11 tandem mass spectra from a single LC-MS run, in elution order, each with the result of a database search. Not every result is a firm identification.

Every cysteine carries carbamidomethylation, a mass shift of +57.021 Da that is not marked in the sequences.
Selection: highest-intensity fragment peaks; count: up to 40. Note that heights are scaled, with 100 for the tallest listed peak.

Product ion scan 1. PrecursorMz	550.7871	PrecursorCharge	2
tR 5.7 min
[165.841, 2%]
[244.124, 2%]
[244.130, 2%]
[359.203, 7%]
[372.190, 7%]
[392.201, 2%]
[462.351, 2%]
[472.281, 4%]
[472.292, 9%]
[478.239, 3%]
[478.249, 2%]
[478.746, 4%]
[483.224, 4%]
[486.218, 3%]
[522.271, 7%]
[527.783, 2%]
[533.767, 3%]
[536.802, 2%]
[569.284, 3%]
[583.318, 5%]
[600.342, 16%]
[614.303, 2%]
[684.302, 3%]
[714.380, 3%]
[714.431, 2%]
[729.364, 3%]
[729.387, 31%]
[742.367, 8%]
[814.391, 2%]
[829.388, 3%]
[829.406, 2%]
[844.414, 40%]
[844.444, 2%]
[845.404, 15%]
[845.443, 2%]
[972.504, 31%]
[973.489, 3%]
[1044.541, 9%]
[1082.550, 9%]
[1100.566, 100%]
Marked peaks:
mz,ion
244.130,int. KD
359.203,y3
372.190,b4
472.292,y4
478.249,y8-NH3++
483.224,b5-H2O
486.218,int. DEQL
522.271,y9++
583.318,y5-NH3
600.342,y5
714.380,a7
729.387,y6
742.367,b7
829.406,b8
844.414,y7
972.504,y8
1100.566,precursor
Rank 1: GAKDEQLSPR
Probability: 0.99

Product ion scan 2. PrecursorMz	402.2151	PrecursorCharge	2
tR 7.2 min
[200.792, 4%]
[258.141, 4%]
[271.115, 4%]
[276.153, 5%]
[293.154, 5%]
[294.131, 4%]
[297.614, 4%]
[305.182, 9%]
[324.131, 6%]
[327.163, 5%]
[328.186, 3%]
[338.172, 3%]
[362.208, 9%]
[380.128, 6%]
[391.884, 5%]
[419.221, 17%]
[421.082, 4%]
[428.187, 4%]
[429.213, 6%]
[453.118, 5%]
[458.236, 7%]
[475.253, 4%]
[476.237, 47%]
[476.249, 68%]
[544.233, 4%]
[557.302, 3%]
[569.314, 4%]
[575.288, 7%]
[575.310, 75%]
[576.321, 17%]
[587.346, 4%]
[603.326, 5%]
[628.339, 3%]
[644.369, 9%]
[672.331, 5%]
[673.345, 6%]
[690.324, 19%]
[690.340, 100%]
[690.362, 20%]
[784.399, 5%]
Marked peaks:
mz,ion
305.182,y3
328.186,b3
362.208,y4
419.221,y5
458.236,y6-H2O
476.249,y6
557.302,y7-H2O
575.310,y7
672.331,y8-H2O
690.340,y8
Rank 1: LDVGGGASK
Probability: 0.99

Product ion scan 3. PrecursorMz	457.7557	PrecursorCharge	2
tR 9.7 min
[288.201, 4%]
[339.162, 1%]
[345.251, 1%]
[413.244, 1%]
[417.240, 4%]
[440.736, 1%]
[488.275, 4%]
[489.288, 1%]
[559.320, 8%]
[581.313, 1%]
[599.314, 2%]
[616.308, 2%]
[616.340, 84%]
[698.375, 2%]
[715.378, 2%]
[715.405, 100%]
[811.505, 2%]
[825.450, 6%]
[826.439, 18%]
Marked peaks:
mz,ion
288.201,y2
339.162,b4-NH3
417.240,y3
488.275,y4
559.320,y5
599.314,y6-NH3
616.340,y6
698.375,y7-NH3
715.405,y7
825.450,y8-H2O
826.439,y8-NH3
Rank 1: AQVGAAELR
Probability: 0.99

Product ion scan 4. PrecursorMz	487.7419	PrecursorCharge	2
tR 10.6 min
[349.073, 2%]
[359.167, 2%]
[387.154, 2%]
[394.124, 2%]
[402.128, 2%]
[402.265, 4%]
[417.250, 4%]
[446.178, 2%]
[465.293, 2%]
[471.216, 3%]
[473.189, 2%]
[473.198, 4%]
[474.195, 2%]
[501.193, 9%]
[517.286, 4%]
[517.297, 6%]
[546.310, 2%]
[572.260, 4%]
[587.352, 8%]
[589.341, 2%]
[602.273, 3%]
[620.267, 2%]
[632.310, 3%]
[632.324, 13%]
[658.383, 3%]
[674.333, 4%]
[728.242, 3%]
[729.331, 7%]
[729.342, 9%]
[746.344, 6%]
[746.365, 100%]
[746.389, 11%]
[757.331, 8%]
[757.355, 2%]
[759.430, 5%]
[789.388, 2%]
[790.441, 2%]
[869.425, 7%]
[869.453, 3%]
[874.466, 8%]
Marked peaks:
mz,ion
387.154,int. DDGV
402.128,int. NDDG
402.265,y4
517.297,y5
632.324,y6
729.342,y7-NH3
746.365,y7
Rank 1: DINDDGVVK
Probability: 0.99

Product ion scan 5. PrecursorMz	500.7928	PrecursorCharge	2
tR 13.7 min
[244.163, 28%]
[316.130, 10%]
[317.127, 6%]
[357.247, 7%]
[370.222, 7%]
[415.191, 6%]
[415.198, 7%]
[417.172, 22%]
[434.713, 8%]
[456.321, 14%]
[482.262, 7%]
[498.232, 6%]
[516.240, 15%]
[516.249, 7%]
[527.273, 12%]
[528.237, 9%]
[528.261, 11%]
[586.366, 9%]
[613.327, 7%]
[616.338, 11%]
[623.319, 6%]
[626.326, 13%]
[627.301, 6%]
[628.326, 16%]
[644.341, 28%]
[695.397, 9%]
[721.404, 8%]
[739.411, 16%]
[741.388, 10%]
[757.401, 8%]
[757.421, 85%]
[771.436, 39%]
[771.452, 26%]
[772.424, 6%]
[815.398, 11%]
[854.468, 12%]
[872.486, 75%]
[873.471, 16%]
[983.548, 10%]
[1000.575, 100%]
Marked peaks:
mz,ion
244.163,y2
316.130,int. WE
357.247,y3
415.198,int. WEV
417.172,int. TWE
456.321,y4
516.240,int. TWEV
528.237,b4-NH3
616.338,a5
626.326,b5-H2O
644.341,b5
739.411,b6-H2O
757.421,b6
771.436,y6
854.468,b7
872.486,y7
1000.575,precursor
Rank 1: KTWEVLPK
Probability: 0.99

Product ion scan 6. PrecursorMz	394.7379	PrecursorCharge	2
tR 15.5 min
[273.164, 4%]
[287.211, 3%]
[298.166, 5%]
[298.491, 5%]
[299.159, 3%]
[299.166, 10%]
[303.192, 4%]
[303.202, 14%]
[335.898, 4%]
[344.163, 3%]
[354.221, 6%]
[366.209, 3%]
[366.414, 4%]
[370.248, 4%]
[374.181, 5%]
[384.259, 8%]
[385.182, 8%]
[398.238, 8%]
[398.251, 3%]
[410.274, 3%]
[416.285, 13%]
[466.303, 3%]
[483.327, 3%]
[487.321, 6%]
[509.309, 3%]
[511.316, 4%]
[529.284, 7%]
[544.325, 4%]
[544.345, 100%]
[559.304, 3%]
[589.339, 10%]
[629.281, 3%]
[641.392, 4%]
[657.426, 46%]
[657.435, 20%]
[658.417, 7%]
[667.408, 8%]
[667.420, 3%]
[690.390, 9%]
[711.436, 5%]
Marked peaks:
mz,ion
303.202,y3
416.285,y4
487.321,y5
544.345,y6
657.426,y7
Rank 1: MLGAIGVK
Probability: 0.99

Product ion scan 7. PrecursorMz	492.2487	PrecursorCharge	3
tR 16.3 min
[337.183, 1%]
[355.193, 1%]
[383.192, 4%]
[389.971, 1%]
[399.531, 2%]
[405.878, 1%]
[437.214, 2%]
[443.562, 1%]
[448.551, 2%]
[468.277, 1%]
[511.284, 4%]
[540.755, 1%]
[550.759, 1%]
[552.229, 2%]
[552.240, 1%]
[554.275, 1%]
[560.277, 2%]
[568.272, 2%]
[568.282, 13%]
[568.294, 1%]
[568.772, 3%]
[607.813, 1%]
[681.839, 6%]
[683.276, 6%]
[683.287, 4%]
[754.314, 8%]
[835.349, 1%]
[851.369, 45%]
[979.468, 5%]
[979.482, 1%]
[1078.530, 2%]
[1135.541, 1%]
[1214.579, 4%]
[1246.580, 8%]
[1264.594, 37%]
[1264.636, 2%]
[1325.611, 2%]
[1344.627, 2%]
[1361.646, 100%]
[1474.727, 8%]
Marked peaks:
mz,ion
383.192,int. PEGV
437.214,y3
511.284,int. PEGVK
552.240,y4
568.282,y10++
683.287,y5
754.314,y6
851.369,y7
979.468,y8
1078.530,y9
1135.541,y10
1246.580,y11-H2O
1264.594,y11
1344.627,y12-NH3
1361.646,y12
1474.727,precursor
Rank 1: LPEGVKPAMDRDF
Probability: 0.99

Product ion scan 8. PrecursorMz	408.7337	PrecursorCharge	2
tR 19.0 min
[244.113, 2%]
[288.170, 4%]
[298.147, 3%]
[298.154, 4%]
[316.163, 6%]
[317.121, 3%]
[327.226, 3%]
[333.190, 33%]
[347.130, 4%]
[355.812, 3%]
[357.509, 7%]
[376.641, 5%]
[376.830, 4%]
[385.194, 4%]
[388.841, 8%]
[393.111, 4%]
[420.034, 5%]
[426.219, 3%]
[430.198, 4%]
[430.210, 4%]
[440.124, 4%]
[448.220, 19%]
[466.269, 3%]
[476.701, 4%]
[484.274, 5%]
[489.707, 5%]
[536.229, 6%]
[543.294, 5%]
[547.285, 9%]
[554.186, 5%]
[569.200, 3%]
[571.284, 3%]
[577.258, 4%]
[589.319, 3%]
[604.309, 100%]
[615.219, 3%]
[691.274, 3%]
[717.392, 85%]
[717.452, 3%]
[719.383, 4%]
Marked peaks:
mz,ion
316.163,y2-NH3
333.190,y2
430.210,y3-H2O
448.220,y3
466.269,b5-H2O
484.274,b5
547.285,y4
604.309,y5
717.392,y6
Rank 1: VLGVDWK
Probability: 0.99

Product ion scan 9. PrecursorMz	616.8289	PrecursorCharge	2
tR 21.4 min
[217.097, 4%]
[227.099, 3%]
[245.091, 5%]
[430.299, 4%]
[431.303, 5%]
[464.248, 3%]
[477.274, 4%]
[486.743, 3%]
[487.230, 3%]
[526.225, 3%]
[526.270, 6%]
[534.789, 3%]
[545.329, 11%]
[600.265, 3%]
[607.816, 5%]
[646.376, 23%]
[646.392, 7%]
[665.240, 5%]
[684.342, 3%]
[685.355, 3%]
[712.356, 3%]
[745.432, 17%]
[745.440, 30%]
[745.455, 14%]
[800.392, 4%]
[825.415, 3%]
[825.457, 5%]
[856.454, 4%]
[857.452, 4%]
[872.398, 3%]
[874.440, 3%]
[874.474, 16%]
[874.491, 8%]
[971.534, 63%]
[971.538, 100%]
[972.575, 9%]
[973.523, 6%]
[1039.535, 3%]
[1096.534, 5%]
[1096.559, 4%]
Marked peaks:
mz,ion
245.091,b2-NH3
430.299,y4
477.274,y9-H2O++
534.789,y10-NH3++
545.329,y5
607.816,precursor-H2O++
646.376,y6
745.440,y7
857.452,y8-NH3
874.491,y8
971.538,y9
Rank 1: FNPEVTDGLLK
Probability: 0.99

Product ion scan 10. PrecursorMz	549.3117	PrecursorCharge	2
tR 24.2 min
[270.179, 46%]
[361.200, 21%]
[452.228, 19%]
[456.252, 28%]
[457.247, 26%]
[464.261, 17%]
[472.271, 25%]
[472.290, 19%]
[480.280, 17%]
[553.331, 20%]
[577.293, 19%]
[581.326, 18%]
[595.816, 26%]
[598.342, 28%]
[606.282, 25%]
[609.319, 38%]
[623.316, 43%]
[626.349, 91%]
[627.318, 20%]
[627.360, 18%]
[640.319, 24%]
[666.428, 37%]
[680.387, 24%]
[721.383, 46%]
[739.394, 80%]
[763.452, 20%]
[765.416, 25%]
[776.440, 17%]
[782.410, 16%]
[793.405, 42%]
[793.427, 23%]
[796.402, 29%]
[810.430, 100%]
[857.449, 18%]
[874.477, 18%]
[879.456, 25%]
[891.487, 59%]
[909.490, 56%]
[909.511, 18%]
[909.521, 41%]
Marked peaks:
mz,ion
270.179,b3
472.271,y5
480.280,b5-NH3
609.319,b6-NH3
626.349,b6
793.405,b8-NH3
810.430,b8
891.487,b9-H2O
909.511,b9
Rank 1: GIVLNEPSVVA
Probability: 0.80

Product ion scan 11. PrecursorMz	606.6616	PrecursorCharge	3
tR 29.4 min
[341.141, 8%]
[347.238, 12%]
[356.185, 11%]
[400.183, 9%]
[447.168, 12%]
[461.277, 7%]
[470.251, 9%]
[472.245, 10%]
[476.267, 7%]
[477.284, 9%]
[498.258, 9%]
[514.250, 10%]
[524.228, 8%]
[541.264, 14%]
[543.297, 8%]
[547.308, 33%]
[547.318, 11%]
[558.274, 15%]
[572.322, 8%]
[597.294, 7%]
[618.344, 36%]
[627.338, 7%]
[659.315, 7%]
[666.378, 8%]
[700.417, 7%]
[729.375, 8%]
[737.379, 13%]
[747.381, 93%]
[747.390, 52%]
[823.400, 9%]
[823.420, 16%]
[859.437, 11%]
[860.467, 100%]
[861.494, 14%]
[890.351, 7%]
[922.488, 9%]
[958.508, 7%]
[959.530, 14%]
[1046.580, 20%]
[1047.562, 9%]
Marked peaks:
mz,ion
476.267,y4
547.308,y5
558.274,b5
618.344,y6
659.315,b6
729.375,y7-H2O
747.390,y7
859.437,b8
860.467,y8
958.508,b9
959.530,y9
1046.580,y10
Rank 1: VEELSTLSVLEAAELSK
Probability: 0.99

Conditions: The sample was obtained from Caulobacter vibrioides. The study asks what physiological cost comes from constitutive upregulation of the AcrAB2NodT efflux pump in a Caulobacter vibrioides tipR deletion mutant, which is sensitive to copper and other transition metals. Whole-cell proteomes of exponential-phase cultures, treated with copper for one hour, were analysed by LC-MS/MS. Exponential cultures treated 1 h with 190 µM CuSO4, fixed in paraformaldehyde, lysed by cell disruption with SDS; FASP digestion; nanoElute C18 nano-LC on timsTOF Pro with PASEF acquisition. Experimental condition: material: whole cells (total protein fraction). Peptides were generated by digestion with trypsin. Mass spectrometer used: timsTOF Pro.